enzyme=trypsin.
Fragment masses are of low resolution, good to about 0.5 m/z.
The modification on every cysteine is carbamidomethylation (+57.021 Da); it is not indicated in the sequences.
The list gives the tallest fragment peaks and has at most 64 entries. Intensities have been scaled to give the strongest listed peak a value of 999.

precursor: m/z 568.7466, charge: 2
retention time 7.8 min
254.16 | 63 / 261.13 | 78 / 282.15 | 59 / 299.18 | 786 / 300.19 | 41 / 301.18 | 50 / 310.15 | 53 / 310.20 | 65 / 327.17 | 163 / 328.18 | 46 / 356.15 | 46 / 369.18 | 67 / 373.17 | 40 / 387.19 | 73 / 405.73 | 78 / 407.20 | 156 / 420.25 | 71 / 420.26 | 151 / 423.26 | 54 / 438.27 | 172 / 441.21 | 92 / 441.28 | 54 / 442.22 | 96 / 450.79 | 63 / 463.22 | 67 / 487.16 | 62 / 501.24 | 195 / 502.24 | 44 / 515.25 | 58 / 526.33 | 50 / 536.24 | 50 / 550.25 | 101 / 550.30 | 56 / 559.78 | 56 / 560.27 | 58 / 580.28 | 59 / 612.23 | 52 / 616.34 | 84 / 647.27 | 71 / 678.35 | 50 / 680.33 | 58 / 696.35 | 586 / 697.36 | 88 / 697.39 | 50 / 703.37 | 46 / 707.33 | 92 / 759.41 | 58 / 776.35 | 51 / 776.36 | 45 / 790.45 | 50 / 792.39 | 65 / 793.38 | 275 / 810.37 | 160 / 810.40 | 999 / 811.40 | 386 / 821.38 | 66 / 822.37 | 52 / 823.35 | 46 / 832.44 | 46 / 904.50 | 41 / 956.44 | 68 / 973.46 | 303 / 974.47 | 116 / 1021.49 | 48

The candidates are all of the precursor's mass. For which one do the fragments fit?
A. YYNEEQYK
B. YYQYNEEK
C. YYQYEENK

It's A: YYNEEQYK.

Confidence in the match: very strong, 99%
Ions assigned:
* 299.18 = a2
* 310.20 = y2
* 327.17 = b2
* 405.73 = y6²⁺
* 420.26 = y3-H2O
* 423.26 = b3-H2O
* 438.27 = y3
* 441.21 = b3
* 550.25 = y4-NH3
* 559.78 = p-H2O²⁺
* 678.35 = y5-H2O
* 696.35 = y5
* 697.36 = y5 isotope
* 792.39 = y6-H2O
* 793.38 = y6-NH3
* 810.40 = y6
* 811.40 = y6 isotope
* 956.44 = y7-NH3
* 973.46 = y7
* 974.47 = y7 isotope